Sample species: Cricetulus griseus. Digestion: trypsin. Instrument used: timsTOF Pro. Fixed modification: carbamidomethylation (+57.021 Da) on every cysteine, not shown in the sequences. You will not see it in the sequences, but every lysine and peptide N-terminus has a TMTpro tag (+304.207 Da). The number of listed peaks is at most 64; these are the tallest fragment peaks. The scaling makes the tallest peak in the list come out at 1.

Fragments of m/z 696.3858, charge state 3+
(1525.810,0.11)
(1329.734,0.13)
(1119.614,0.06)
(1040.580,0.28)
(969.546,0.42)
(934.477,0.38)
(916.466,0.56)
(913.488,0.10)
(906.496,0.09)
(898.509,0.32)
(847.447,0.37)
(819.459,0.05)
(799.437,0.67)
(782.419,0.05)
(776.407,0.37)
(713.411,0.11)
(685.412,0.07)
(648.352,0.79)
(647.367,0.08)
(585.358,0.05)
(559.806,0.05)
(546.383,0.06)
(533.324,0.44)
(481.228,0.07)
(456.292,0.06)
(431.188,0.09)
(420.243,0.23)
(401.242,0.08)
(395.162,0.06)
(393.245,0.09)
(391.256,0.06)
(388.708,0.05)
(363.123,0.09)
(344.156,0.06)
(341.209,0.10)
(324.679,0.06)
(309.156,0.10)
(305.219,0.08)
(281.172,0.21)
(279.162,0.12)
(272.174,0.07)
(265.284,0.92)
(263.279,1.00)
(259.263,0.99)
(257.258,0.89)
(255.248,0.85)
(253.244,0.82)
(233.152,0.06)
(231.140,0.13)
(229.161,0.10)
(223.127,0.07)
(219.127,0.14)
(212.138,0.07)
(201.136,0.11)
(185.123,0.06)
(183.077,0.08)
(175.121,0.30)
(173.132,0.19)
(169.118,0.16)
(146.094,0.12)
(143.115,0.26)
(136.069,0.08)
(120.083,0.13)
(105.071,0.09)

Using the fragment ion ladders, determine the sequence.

The 3+ precursor at m/z 696.3858 corresponds to a neutral mass of 2086.136 Da.

y series, read from the C-terminus, beginning at water plus a proton (19.018):
y1 175.121: +156.103 = R
y2 272.174: +97.053 = P
y4 456.292: +184.118 = a gap that could be A + L/I
y(n) 799.437: +343.145 = an unread stretch
y(n) 898.509: +99.072 = V
y(n) 969.546: +71.037 = A
y(n) 1040.580: +71.034 = A
Remainder from the last y ion to MH+: 1046.56 = an unread stretch

The b ladder begins at 1.007 (a proton) and is read from the N-terminus:
b1 420.243: +419.236 = D with the terminal +304.21
b2 533.324: +113.081 = L/I
b3 648.352: +115.028 = D
b4 776.407: +128.055 = Q
b5 847.447: +71.040 = A
b6 934.477: +87.030 = S

The complement of y 1040.580 lies 113.09 from b 934.477: L/I

Sequence with mass gaps: DLDQASLAAV[gap 343.145][gap 184.118]PR. Mass does not tell L from I, so L stands for either.

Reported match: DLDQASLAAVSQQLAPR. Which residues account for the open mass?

SQQ accounts for the 343.145 gap (calc. 343.149).
LA accounts for the 184.118 gap (calc. 184.121).
The peptide's calculated mass is 2086.134 Da.

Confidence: 0.99
Ions assigned:
175.12,y1
272.17,y2
456.29,y4
799.44,y7
898.51,y8
969.55,y9
1040.58,y10
420.24,b1
533.32,b2
648.35,b3
776.41,b4
847.45,b5
934.48,b6
782.42,y7-NH3
647.37,y13-H2O^2
916.47,b6-H2O
344.16,int(SQQ)